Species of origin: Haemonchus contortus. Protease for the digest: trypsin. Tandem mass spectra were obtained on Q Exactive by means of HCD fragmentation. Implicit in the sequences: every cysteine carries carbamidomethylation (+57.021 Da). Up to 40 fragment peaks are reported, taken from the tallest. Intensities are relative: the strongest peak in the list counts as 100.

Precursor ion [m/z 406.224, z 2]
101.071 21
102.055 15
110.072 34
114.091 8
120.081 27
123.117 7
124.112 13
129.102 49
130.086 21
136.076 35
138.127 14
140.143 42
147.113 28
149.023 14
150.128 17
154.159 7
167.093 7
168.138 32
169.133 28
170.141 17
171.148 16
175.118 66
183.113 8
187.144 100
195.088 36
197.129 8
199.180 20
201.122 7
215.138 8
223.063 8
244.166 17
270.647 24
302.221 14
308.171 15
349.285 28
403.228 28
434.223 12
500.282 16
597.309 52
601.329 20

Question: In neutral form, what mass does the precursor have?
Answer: The neutral mass is 810.433 Da, from (m/z − 1.00728) × 2.

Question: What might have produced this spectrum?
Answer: TIGHLDR [95%]

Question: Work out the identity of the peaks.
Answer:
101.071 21 none
102.055 15 none
110.072 34 immonium H
114.091 8 none
120.081 27 none
123.117 7 none
124.112 13 none
129.102 49 none
130.086 21 none
136.076 35 none
138.127 14 none
140.143 42 none
147.113 28 none
149.023 14 none
150.128 17 none
154.159 7 none
167.093 7 none
168.138 32 none
169.133 28 none
170.141 17 none
171.148 16 none
175.118 66 y(1)
183.113 8 none
187.144 100 a(2)
195.088 36 none
197.129 8 b(2)-18
199.180 20 none
201.122 7 none
215.138 8 b(2)
223.063 8 none
244.166 17 a(3)
270.647 24 y(4)^2
302.221 14 none
308.171 15 internal IGH
349.285 28 none
403.228 28 y(3)
434.223 12 none
500.282 16 none
597.309 52 y(5)
601.329 20 none

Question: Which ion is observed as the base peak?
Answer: At m/z 187.144 the ion is a(2), which denotes the first 2 residues (TI), charge 1+, minus CO.

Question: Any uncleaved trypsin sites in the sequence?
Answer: None present.

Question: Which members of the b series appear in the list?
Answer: b2.